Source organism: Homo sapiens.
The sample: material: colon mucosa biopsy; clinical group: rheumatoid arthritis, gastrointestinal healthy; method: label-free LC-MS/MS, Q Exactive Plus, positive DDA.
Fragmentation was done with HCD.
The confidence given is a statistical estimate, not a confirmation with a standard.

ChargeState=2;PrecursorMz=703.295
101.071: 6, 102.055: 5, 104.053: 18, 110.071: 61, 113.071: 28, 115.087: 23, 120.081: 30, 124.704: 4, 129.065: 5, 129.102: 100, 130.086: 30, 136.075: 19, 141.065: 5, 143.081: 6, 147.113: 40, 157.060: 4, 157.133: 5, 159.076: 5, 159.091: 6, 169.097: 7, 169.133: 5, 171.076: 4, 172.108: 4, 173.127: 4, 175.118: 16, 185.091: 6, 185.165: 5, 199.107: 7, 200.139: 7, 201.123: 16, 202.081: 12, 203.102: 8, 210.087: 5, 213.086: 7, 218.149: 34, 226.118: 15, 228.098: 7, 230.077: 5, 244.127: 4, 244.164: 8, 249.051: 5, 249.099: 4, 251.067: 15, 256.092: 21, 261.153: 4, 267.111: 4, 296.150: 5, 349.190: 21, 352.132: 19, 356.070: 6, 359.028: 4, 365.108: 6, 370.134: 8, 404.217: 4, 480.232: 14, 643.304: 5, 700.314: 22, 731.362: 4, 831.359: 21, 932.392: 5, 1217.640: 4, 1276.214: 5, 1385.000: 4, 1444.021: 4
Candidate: RDN[Deamidated]STMGYMMAK, 90%; else R[Deamidated]DNSTMGYMMAK, 10%
Formula: C56H92N16O20S3
Calculated mass: 1404.5836 Da
Share of listed intensity explained: 47%
Neutral mass: 1404.575 Da
Residues the ladder does not order: R1-S4
Labelled peaks (first sequence): 104.053 -> imm(M) | 129.102 -> y1-H2O | 130.086 -> y1-NH3 | 136.075 -> imm(Y) | 147.113 -> y1 | 200.139 -> y2-H2O | 201.123 -> y2-NH3 | 218.149 -> y2 | 349.190 -> y3 | 352.132 -> int(MGY) | 370.134 -> b3-NH3 | 480.232 -> y4 | 643.304 -> y5 | 700.314 -> y6 | 831.359 -> y7 | 932.392 -> y8